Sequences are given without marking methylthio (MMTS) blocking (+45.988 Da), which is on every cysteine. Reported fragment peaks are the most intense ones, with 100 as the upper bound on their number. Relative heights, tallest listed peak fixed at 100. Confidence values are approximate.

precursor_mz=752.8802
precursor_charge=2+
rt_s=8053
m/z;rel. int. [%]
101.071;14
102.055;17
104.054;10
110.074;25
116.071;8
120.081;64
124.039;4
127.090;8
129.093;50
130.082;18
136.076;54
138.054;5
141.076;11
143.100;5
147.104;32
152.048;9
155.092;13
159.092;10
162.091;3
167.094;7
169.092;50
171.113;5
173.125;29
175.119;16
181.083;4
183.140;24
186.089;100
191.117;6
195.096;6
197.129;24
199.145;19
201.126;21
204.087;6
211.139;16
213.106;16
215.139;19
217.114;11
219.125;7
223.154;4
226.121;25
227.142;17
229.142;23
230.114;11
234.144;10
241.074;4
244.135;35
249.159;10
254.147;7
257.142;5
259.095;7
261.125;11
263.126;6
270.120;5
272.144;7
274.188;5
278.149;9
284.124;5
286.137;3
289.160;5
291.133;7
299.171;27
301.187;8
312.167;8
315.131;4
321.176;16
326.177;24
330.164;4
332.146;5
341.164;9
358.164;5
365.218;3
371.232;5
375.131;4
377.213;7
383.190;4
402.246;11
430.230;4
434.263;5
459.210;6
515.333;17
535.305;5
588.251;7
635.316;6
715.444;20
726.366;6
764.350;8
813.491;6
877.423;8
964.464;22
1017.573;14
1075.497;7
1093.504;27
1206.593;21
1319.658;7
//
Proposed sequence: GQILESLEEEVMK
Confidence: confident
Mods: none; Molecular formula: C64H109N15O24S; Theoretical neutral mass: 1503.7491 Da; Intensity explained: 24%; Precursor neutral mass: 1503.746 Da
Marked peaks:
y2: 278.149
y5: 635.316
y6: 764.350
y7: 877.423
y8: 964.464
y9: 1093.504
y10: 1206.593
y11: 1319.658
b2: 186.089
b3: 299.171
y2-NH3: 261.125
y9-H2O: 1075.497
LES internal: 330.164
EEV internal: 358.164
ESLE internal: 459.210
imm(Q): 101.071
imm(E): 102.055
imm(M): 104.054

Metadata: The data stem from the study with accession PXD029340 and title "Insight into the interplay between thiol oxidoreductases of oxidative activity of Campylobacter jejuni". Organism(s): Campylobacter jejuni subsp. jejuni 81116. Digestion enzyme: trypsin. Data were collected on Q Exactive.